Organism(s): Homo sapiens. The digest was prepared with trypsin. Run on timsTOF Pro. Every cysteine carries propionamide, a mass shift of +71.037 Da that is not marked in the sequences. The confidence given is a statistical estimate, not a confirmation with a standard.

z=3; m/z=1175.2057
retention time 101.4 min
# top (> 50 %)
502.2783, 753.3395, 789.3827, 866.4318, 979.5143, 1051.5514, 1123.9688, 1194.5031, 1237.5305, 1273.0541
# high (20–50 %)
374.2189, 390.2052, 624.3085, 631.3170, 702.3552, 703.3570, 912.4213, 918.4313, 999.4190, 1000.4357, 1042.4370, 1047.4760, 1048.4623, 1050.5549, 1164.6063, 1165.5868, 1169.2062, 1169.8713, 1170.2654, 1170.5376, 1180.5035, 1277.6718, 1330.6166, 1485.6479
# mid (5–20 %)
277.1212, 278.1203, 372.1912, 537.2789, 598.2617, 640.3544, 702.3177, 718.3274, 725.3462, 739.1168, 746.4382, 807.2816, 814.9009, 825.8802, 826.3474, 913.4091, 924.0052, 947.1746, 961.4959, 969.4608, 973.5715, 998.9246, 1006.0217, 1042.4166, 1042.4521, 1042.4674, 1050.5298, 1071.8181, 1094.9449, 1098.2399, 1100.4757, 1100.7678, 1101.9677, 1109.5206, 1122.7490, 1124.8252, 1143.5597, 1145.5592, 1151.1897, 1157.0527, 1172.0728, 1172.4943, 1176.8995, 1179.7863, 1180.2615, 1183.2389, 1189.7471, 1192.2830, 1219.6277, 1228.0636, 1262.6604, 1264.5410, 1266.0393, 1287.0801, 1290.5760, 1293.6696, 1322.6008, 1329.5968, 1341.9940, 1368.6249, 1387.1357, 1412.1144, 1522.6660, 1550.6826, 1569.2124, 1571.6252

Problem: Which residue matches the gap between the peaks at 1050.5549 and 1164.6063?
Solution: Gap 114.0514: asparagine (N), residue mass 114.0429.

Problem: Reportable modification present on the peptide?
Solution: Yes, this peptide carries oxidation on M21.

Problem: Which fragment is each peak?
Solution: 374.22 [y3 +AQR], 502.28 [y4 +Q], 631.32 [y5 +E], 702.36 [y6 +A], 789.38 [y7 +S], 918.43 [y8 +E], 1047.48 [y9 +E], 1194.50 [y10 +M(ox)], 1522.67 [y13 +NTL], 825.88 [y14^2 +Q], 998.92 [y17^2 +CGD], 1042.44 [y18^2 +S], 1123.97 [y19^2 +Y], 1180.50 [y20^2 +L], 1237.53 [y21^2 +N], 1273.05 [y22^2 +A], 1329.60 [y23^2 +L], 277.12 [b2 +EF], 390.21 [b3 +I], 537.28 [b4 +F], 624.31 [b5 +S], 753.34 [b6 +E], 866.43 [b7 +L], 979.51 [b8 +L], 1050.55 [b9 +A], 1164.61 [b10 +N], 1277.67 [b11 +L], 1290.58 [y11-NH3], 1264.54 [y22-NH3^2], 1485.65 [y26-NH3^2], 372.19 [b3-H2O], 961.50 [b8-H2O], 1169.21 [precursor-H2O^3], 999.42 [y17^2 13C]

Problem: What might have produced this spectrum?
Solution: EFIFSELLANLYSCGDQNTLM(ox)EESAEQAQR, high